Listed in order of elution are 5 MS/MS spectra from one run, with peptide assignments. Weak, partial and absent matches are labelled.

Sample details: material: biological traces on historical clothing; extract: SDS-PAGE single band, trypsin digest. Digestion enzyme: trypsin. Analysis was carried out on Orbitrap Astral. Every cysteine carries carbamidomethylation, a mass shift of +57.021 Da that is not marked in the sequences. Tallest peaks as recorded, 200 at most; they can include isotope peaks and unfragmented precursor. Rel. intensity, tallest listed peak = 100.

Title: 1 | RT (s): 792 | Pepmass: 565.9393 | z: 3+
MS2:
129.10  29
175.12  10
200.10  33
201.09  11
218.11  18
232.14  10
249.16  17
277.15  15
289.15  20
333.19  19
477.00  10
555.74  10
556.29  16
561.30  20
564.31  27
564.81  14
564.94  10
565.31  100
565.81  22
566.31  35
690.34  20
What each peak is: y(1) +R at 175.12, y(2) +G at 232.14, y(3) +T at 333.19, y(5) +DL at 561.30, y(6) +E at 690.34
Ranking: {"LKM[Oxidation]EAGNGSTEDLTGR isolated at M+1": "90%"}
Modifications: oxidation on M3 | Chemical formula: C67H115N21O28S | Explained intensity: 17% | Neutral mass: 1694.796 Da (M+1 peak)

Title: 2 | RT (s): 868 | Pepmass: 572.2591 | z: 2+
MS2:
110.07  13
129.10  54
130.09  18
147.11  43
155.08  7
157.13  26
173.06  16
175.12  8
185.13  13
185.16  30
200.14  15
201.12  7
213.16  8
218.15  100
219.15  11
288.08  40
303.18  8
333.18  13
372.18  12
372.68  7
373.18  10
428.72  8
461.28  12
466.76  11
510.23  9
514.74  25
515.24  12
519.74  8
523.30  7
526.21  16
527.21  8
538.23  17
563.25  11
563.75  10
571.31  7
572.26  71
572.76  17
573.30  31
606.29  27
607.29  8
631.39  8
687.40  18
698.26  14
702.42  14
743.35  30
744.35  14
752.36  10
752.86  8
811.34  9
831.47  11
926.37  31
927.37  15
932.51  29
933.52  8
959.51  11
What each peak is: y(1) +K at 147.11, y(2) +A at 218.15, y(3) +D at 333.18, y(5) +CL at 606.29, y(6) +H at 743.35, y(6)²⁺ at 372.18, y(7)²⁺ +L at 428.72, y(9)²⁺ +GN[Deamidated] at 514.74, b(2) +DG at 173.06, b(3) +N[Deamidated] at 288.08, b(5) +LH at 538.23, b(6) +C at 698.26, b(7) +L at 811.34, b(8) +D at 926.37, y(1)-H2O at 129.10, y(1)-NH3 at 130.09, y(2)-H2O at 200.14, y(2)-NH3 at 201.12, a(5) at 510.23, p-H2O²⁺ at 563.25, p²⁺ at 572.26, internal N[Deamidated]LHC at 526.21, H immonium at 110.07, y(2) iso1 at 219.15, y(6)²⁺ iso1 at 372.68, y(9)²⁺ iso1 at 515.24, internal N[Deamidated]LHC iso1 at 527.21, p-H2O²⁺ iso1 at 563.75, p²⁺ iso1 at 572.76, y(5) iso1 at 607.29, y(6) iso1 at 744.35, b(8) iso1 at 927.37
Ranking: {"DGN[Deamidated]LHCLDAK": "99%"}
Modifications: deamidation on N3 | Chemical formula: C46H74N14O18S | Mass error: +0.9 ppm | Explained intensity: 70% | Neutral mass: 1142.504 Da

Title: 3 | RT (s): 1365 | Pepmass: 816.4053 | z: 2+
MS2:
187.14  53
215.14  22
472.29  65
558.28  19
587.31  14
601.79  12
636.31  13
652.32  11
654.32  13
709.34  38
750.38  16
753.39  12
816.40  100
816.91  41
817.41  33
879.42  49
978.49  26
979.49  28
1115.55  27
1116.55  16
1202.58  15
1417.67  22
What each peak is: y(4) at 472.29, y(5) +D at 587.31, y(6) +Y at 750.38, y(7) +E at 879.42, y(8) +V at 978.49, y(9) +H at 1115.55, y(9)²⁺ at 558.28, y(10) +S at 1202.58, y(10)²⁺ at 601.79, y(11)²⁺ +T at 652.32, y(12) +N at 1417.67, y(12)²⁺ at 709.34, b(2) +TI at 215.14, b(6) at 654.32, b(7) +V at 753.39, b(6)-H2O at 636.31, a(2) at 187.14, p²⁺ at 816.40, p²⁺ iso1 at 816.91, p²⁺ iso2 at 817.41, y(8) iso1 at 979.49, y(9) iso1 at 1116.55
Ranking: {"TINTSHVEYDSPIR": "99%"}
Modifications: none | Chemical formula: C70H110N20O25 | Mass error: +0.6 ppm | Explained intensity: 100% | Neutral mass: 1630.796 Da

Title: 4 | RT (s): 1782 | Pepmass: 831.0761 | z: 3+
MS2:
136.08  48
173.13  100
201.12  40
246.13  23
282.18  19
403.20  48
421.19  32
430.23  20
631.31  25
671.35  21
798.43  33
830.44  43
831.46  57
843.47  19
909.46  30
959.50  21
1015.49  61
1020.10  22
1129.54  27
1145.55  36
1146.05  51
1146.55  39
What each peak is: y(4) at 403.20, y(6) +ID at 631.31, y(8) +LV at 843.47, y(16)²⁺ at 909.46, y(20)²⁺ at 1145.55, b(2) +TV at 201.12, a(2) at 173.13, y(20)²⁺ iso1 at 1146.05, y(20)²⁺ iso2 at 1146.55
Ranking: {"TVEDEVAQRIEFDDLVIDNGGR isolated at M+1": "60%"}
Neutral mass: 2490.206 Da (M+1 peak)

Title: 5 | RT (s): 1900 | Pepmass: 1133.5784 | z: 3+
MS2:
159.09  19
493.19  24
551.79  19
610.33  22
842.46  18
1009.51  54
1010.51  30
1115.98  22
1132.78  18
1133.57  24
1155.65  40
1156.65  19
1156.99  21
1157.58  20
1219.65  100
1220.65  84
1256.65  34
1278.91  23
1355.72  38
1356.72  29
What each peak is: y(9) at 1009.51, y(11) +PI at 1219.65, y(11)²⁺ at 610.33, b(8) at 842.46, b(10) +WE at 1157.58, b(11) +V at 1256.65, b(12) +V at 1355.72, y(11)-CH4SO at 1155.65, internal TFED at 493.19, W immonium at 159.09, y(9) iso1 at 1010.51, y(11)-CH4SO iso1 at 1156.65, y(11) iso1 at 1220.65, b(12) iso1 at 1356.72
Ranking: {"KLIAETDAWEVVTFEDASTAPISYM[Oxidation]RPVAAV isolated at M+2": "55%"}
Neutral mass: 3397.713 Da (M+2 peak)